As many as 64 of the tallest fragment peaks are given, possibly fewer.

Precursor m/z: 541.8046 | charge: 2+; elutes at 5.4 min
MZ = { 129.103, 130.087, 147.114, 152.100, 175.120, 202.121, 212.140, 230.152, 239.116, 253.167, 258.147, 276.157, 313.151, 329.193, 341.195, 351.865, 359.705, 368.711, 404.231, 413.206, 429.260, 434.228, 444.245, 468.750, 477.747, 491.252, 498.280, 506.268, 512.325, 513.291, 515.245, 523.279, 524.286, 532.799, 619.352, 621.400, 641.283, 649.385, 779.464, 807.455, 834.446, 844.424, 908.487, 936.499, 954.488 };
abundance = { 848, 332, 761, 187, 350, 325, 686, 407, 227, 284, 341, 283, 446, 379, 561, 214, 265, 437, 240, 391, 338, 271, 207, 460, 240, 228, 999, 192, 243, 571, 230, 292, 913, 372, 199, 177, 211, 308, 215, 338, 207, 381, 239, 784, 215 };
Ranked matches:
* LRIEHSAEK, 0.98
Modifications: none
Formula: C46H79N15O15
Precursor mass error: +6.1 ppm
Bond coverage: 5 of 8
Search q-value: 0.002
Protein: Lipid II isoglutaminyl synthase (glutamine-hydrolyzing) subunit MurT (murT, A0A8S0VWB9)
Location: 424-432
Organism: Acididesulfobacillus acetoxydans
Assigned peaks: 147.11 -> y(1) | 276.16 -> y(2) | 434.23 -> y(4) | 512.33 -> b(4) | 649.39 -> b(5) | 368.71 -> b(6)++ | 807.46 -> b(7) | 404.23 -> b(7)++ | 936.50 -> b(8) | 468.75 -> b(8)++ | 129.10 -> y(1)-H2O | 130.09 -> y(1)-NH3 | 258.15 -> y(2)-H2O | 253.17 -> b(2)-NH3 | 359.71 -> b(6)-H2O++ | 779.46 -> a(7) | 532.80 -> p-H2O++

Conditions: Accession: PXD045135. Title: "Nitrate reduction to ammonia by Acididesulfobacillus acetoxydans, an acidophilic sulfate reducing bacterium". The analysed material came from Acididesulfobacillus acetoxydans. Enzyme: trypsin. MS2 spectra: HCD, acquired on Orbitrap Exploris 480.